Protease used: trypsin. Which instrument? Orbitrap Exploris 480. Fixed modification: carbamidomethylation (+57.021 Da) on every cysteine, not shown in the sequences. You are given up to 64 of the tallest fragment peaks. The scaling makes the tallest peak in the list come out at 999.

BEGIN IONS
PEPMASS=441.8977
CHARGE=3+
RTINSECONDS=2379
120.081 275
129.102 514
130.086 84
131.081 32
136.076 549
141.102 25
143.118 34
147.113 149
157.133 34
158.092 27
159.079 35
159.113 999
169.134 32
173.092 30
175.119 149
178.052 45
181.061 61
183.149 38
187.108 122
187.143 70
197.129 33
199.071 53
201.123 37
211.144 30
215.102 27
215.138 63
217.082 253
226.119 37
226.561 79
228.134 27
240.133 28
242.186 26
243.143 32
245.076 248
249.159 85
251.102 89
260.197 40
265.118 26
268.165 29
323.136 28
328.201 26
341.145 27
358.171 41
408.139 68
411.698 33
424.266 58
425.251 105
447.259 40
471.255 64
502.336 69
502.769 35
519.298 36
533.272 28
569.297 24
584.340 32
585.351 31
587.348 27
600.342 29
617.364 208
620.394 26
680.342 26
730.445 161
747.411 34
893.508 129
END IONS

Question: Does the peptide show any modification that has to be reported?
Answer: No modifications to list.

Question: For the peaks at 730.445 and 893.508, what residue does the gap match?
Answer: Subtraction gives 163.063, which matches the residue mass of tyrosine (Y) (163.063).

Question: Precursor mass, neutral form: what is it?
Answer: 1322.671 Da, where the mass equals 3 times (m/z − 1.00728).

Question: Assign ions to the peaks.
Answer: y1-H2O (129.102), y1-NH3 (130.086), imm(Y) (136.076), y1 (147.113), a2 (159.113), b2 (187.108), int. VD (215.102), int. DE-CO (217.082), y2-H2O (242.186), int. NK (243.143), int. DE (245.076), y2 (260.197), int. DNK (358.171), int. DEY (408.139), y7++ (447.259), int. IDNK (471.255), y4 (502.336), y8-H2O++ (502.769), y9++ (569.297), y5 (617.364), y6 (730.445), y7 (893.508)

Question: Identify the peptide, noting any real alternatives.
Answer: SVDEYIDNKIK
Conf.: 99%

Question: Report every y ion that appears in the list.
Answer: y1, y2, y4, y5, y6, y7 and y9.

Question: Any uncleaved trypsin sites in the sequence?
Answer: The enzyme failed to cut after K9, giving a count of 1.

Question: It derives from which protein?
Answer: DUF1015 domain-containing protein (Ferpe_0324, H9UAC2), residues 109 to 119.